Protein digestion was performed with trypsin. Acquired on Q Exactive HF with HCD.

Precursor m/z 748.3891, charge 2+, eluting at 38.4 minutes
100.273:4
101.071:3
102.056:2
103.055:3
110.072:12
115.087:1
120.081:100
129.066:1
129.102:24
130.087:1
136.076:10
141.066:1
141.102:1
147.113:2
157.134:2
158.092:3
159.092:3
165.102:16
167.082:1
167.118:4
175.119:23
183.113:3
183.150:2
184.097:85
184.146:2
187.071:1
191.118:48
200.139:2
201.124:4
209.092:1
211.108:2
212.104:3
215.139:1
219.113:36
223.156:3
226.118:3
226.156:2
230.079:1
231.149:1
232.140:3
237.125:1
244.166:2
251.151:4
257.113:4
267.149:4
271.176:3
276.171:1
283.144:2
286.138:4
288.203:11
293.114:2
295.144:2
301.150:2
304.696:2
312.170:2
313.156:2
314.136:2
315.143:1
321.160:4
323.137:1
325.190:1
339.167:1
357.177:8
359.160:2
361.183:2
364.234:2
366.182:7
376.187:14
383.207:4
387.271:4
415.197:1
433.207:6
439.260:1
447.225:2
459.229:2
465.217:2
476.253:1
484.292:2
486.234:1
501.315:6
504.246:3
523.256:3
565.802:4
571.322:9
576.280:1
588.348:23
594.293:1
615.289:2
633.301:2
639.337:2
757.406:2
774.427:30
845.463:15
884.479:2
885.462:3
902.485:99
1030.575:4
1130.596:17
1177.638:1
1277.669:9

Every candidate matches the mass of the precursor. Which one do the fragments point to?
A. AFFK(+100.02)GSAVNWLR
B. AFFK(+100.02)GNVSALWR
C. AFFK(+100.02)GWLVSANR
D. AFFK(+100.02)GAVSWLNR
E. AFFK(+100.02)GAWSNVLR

Answer: E
b and y ions matched: 11 for A, 10 for B, 11 for C, 11 for D and 15 for E.

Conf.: 99%
Assignments: {"120.081": "Imm-F", "902.485": "y8", "191.118": "a2", "219.113": "b2", "774.427": "y6", "588.348": "y5", "175.119": "y1", "1130.596": "y9", "845.463": "y7", "376.187": "internal FK(+100.02)", "288.203": "y2", "1277.669": "y10", "571.322": "y5-NH3", "357.177": "internal K(+100.02)GA", "366.182": "b3", "501.315": "y4", "433.207": "internal FK(+100.02)G", "387.271": "y3", "286.138": "internal K(+100.02)G", "565.802": "y9++", "267.149": "internal FF-CO", "885.462": "y8-NH3", "159.092": "Imm-W", "158.092": "y1-NH3", "101.071": "internal GA-CO", "504.246": "internal FK(+100.02)GA", "271.176": "y2-NH3", "523.256": "internal FFK(+100.02)", "301.150": "internal SNV", "639.337": "y10++", "484.292": "y4-NH3", "757.406": "y6-NH3", "295.144": "internal FF", "884.479": "y8-H2O", "633.301": "b5-H2O", "129.066": "internal GA", "594.293": "b4", "576.280": "b4-H2O", "315.143": "internal GAW"}